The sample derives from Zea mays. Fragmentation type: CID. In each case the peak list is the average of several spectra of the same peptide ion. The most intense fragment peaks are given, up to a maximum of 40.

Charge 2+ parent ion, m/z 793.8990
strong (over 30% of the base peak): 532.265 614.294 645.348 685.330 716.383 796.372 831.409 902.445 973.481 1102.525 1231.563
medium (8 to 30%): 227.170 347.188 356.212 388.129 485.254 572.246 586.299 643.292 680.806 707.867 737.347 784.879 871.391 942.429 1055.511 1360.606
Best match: LLEEEAADALGQAEK, confident, 99%
Modifications: none | Formula: C67H111N17O27 | Theoretical neutral mass: 1585.7835 Da | Bond coverage: 11 of 14 | Order not fixed by the main ion series: G11-Q12, A13-K15
Fragment annotation: [(227.17, "b2"), (347.19, "y3"), (356.21, "b3"), (388.13, "int(EEE)"), (485.25, "b4"), (532.27, "y5"), (586.30, "a5"), (614.29, "b5"), (645.35, "y6"), (680.81, "y13²⁺"), (685.33, "b6"), (716.38, "y7"), (737.35, "y14²⁺"), (784.88, "p-H2O²⁺"), (831.41, "y8"), (871.39, "b8"), (902.45, "y9"), (942.43, "b9"), (973.48, "y10"), (1055.51, "b10"), (1102.53, "y11"), (1231.56, "y12"), (1360.61, "y13")]